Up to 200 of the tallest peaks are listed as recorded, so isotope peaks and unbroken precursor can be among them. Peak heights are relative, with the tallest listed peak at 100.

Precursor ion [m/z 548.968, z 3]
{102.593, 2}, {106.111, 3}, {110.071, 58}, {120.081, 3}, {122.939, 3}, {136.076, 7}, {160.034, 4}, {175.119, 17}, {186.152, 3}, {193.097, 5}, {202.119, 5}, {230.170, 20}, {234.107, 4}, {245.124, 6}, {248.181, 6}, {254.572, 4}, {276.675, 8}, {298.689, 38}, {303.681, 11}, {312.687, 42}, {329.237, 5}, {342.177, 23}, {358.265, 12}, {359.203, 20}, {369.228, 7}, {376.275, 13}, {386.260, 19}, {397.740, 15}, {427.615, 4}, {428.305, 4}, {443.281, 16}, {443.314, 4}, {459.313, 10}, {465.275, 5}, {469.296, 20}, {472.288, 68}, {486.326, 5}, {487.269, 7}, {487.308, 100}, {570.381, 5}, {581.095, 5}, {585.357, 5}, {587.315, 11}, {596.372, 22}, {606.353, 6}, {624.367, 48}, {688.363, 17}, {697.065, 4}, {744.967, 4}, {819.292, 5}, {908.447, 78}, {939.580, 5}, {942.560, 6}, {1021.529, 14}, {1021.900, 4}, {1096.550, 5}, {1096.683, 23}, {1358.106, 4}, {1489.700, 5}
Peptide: [TMT6plex]-GVTHIGYTDLPSR
Estimated confidence: 99%
Modifications: a TMT 6/10/11-plex tag on the N-terminus; Elemental formula: C70[13C]4H118N19[15N]O22; Theoretical neutral mass: 1643.8834 Da; Bonds covered: 10 of 12; Protein's organism: Canis lupus; Precursor neutral mass: 1643.882 Da
Annotation:
110.07  immonium H
136.08  immonium Y
175.12  y1
230.17  intact tag
245.12  y2-NH3
303.68  b4-H2O²⁺
312.69  b4²⁺
342.18  y3-NH3
358.27  a2
359.20  y3
369.23  b5²⁺
386.26  b2
397.74  b6²⁺
459.31  a3
469.30  b3-H2O
472.29  y4
487.31  b3
587.32  y5
596.37  a4
606.35  b4-H2O
624.37  b4
688.36  y6
908.45  y8
1021.53  y9

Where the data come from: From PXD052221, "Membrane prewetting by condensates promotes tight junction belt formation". Sample: Canis lupus familiaris. Sample conditions: strain: MDCK-II. The protein sample was treated with trypsin for digestion. Source instrument: Orbitrap Fusion Lumos.